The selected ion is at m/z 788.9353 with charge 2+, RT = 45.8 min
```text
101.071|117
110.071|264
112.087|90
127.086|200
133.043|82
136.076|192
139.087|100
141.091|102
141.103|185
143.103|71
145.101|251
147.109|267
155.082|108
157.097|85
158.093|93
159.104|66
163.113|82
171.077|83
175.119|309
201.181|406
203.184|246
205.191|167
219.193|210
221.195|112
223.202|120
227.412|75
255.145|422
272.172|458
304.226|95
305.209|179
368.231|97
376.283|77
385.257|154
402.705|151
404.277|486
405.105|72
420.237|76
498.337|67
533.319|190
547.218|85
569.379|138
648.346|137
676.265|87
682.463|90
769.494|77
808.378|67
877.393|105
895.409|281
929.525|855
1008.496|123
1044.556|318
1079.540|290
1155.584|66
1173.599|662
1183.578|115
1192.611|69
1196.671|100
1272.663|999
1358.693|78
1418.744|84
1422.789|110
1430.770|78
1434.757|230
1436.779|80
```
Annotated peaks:
112.087  imm. R-NH3
133.043  imm. C(cam)
158.093  y1-NH3
175.119  y1
255.145  y2-NH3
272.172  y2
368.231  y3-NH3
376.283  a1
385.257  y3
404.277  b1
405.105  int(EDC[+57.0215])
498.337  y4
533.319  b2
569.379  y5
648.346  b3
682.463  y6
769.494  y7
808.378  b4
877.393  b5-H2O
895.409  b5
929.525  y8
1008.496  b6
1044.556  y9
1079.540  b7
1155.584  y10-H2O
1173.599  y10
1192.611  b8
Candidates:
- [+304.2054]-VEDC[+57.0215]SIALLPR - very strong, 99%
Chemical formula: C61[13C]7H117N18[15N]O21S
Mass error: -2.3 ppm
Share of listed intensity explained: 49%
Cleavages seen: 10 of 10
Neutral mass: 1575.856 Da

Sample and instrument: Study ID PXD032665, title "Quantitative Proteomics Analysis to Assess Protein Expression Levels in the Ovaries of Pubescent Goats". The sample was obtained from Capra hircus. The sample: strain: Anhui white goat; material: ovary; itraq mix: prepubertal and pubertal ovaries. Cleaved with trypsin. Measured on Q Exactive HF.